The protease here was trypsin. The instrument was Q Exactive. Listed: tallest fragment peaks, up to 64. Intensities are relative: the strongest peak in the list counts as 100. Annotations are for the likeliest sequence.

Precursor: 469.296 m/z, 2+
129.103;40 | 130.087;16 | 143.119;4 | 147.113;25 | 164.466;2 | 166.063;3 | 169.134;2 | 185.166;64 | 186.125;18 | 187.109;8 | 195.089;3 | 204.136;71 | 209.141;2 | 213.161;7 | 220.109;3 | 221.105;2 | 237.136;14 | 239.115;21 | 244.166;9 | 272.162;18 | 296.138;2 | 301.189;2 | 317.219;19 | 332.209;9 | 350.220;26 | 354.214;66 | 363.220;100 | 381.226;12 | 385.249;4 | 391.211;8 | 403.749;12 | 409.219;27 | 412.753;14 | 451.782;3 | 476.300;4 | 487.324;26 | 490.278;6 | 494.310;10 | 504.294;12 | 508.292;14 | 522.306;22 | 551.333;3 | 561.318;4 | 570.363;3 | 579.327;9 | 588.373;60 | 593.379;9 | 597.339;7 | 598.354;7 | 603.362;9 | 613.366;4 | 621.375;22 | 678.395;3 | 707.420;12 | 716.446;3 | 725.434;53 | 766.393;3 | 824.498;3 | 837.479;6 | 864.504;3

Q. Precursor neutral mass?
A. By the relation M = (m/z − 1.00728) × 2, M is 936.577 Da.

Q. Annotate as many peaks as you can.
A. 147.113 y1, 204.136 y2, 317.219 y3, 487.324 y5, 244.166 y5^2+, 588.373 y6, 725.434 y7, 363.220 y7^2+, 824.498 y8, 412.753 y8^2+, 213.161 b2, 350.220 b3, 508.292 b5, 621.375 b6, 129.103 y1-H2O, 130.087 y1-NH3, 186.125 y2-H2O, 187.109 y2-NH3, 570.363 y6-H2O, 707.420 y7-H2O, 354.214 y7-H2O^2+, 403.749 y8-H2O^2+, 332.209 b3-H2O, 490.278 b5-H2O, 603.362 b6-H2O, 716.446 b7-H2O, 185.166 a2, 593.379 a6, 209.141 VH-CO internal, 221.105 HT-H2O internal, 237.136 VH internal, 239.115 HT internal, 272.162 TGL internal, 296.138 HTG internal, 409.219 HTGL internal

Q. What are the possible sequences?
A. LVHTGLIGK
Confidence in the match: 99%